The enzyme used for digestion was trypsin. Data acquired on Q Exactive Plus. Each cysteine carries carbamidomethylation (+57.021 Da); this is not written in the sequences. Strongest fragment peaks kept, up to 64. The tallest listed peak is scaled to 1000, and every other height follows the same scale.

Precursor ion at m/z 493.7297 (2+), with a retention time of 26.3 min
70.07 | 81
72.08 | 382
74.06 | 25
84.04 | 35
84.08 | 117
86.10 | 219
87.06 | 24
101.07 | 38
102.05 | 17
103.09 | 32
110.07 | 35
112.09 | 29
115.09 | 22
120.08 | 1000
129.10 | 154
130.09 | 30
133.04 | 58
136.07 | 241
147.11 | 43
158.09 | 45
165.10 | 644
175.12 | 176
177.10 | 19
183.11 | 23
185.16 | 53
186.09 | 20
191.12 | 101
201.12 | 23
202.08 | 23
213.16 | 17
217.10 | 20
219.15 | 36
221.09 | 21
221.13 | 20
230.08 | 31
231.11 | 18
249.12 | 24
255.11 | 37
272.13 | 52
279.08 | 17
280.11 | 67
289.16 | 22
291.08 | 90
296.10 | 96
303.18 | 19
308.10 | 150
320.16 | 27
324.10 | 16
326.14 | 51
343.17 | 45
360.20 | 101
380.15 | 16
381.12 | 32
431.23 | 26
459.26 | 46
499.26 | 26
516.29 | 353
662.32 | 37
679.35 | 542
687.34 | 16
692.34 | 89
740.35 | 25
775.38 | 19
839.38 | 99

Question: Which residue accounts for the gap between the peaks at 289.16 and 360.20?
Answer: Between the peaks lies a gap of 71.04, matching alanine (A), for which the residue mass is 71.04.

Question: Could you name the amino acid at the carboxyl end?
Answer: The residue is arginine (R).

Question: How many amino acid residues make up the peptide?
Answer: Residues: 8.

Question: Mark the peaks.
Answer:
- y1 +R, 175.12
- y2 +N, 289.16
- y3 +A, 360.20
- y4 +V, 459.26
- y5 +G, 516.29
- y6 +Y, 679.35
- y7 +C, 839.38
- b2 +FC, 308.10
- y1-NH3, 158.09
- y2-NH3, 272.13
- y3-NH3, 343.17
- y5-NH3, 499.26
- y6-NH3, 662.32
- a2, 280.11
- internal AN, 186.09
- internal YG, 221.09
- internal CY-CO, 296.10
- internal YGV, 320.16
- internal CY, 324.10
- internal CYG, 381.12
- immonium V, 72.08
- immonium N, 87.06
- immonium R-NH3, 112.09
- immonium F, 120.08
- immonium C(cam), 133.04
- immonium Y, 136.07

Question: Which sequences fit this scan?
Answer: FCYGVANR [99%]

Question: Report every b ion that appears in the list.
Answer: b2.

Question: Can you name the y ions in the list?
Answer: y1, y2, y3, y4, y5, y6 and y7.

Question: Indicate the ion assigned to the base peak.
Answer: You are looking at immonium F at m/z 120.08, which corresponds to the immonium ion of phenylalanine.